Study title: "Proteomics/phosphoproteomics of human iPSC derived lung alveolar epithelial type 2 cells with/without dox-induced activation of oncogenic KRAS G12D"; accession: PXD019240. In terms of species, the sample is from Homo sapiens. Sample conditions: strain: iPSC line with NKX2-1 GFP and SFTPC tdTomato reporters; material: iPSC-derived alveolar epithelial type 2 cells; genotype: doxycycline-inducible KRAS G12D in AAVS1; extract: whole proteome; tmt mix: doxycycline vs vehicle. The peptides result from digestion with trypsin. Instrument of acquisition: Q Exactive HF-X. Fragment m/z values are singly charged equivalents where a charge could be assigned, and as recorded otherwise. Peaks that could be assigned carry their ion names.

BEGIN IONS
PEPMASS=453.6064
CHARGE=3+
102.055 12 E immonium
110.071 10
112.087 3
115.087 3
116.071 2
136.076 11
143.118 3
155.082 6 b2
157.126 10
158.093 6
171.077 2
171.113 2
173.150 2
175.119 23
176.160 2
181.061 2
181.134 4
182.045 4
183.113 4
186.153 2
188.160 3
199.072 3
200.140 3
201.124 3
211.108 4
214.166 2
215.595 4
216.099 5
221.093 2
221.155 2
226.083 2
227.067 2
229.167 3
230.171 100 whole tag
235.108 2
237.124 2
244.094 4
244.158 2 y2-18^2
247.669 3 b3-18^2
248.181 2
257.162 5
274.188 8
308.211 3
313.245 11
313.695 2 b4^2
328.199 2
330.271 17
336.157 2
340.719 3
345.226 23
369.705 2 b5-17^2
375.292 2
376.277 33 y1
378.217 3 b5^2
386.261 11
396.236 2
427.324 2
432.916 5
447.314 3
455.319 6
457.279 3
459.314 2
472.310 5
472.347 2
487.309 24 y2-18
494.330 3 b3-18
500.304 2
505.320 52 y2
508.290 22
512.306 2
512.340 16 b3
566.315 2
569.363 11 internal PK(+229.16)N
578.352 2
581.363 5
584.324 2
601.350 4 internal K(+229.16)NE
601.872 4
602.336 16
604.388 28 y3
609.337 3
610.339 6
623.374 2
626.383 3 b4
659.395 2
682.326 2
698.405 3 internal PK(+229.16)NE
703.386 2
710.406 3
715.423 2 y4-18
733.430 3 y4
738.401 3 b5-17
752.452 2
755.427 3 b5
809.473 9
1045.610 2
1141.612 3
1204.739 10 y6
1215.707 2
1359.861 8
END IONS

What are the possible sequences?
#1 GPK(+229.16)NEVEK(+229.16) - 99%

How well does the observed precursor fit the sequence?
Expected m/z 453.6063; deviation +0.2 ppm.